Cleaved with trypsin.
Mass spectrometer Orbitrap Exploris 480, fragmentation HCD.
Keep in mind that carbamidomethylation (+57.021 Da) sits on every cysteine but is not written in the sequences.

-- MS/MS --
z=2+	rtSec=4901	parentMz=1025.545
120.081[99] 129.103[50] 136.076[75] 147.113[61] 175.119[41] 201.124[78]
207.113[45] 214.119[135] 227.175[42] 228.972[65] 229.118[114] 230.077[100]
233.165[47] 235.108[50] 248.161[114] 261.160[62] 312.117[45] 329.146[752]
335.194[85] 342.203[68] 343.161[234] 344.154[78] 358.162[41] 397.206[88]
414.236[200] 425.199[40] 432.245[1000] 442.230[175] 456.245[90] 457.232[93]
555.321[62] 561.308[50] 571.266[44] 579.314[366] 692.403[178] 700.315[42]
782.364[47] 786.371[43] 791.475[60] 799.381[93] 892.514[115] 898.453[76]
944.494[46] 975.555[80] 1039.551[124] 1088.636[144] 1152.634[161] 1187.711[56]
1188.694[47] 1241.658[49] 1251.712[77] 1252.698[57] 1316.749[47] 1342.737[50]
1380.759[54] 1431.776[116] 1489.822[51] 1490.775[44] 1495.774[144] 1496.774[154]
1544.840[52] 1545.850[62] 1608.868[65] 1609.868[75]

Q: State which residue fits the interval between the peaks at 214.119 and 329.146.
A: Observed difference: 115.027. Matching residue: aspartate (D). Residue mass: 115.027.

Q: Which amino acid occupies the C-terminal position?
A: Lysine (K)

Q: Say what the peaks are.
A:
120.081 immonium F
129.103 y1-H2O
147.113 y1
201.124 internal TV
214.119 b2
227.175 internal LL
229.118 internal DL
230.077 internal ND
233.165 internal LF-CO
248.161 y2
261.160 internal LF
312.117 b3-NH3
329.146 b3
335.194 y3
342.203 internal DLL
343.161 internal NDL
358.162 internal LDE
414.236 y4-H2O
425.199 b4-NH3
432.245 y4
442.230 b4
456.245 internal NDLL
457.232 internal DLLD
555.321 b5
561.308 y5-H2O
579.314 y5
692.403 y6
782.364 b7-NH3
791.475 y7
799.381 b7
892.514 y8
898.453 b8
975.555 y9-CH4SO
1039.551 y9
1088.636 y10-CH4SO
1152.634 y10
1187.711 y11-CH4SO
1251.712 y11
1316.749 y12-CH4SO
1380.759 y12
1431.776 y13-CH4SO
1495.774 y13
1496.774 y13 13C
1608.868 y14
1609.868 y14 13C

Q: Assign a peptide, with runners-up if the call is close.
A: VNDLLDEVIM(+15.99)TVLFPSTK
Reliability: 0.99
Runners-up: none

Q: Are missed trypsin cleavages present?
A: None.

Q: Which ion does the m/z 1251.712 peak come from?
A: The peak at m/z 1251.712 is y11: the last 11 residues (VIMTVLFPSTK), charge 1+.

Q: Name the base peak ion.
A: mz=432.245; ion=y4; description=the last 4 residues (PSTK), charge 1+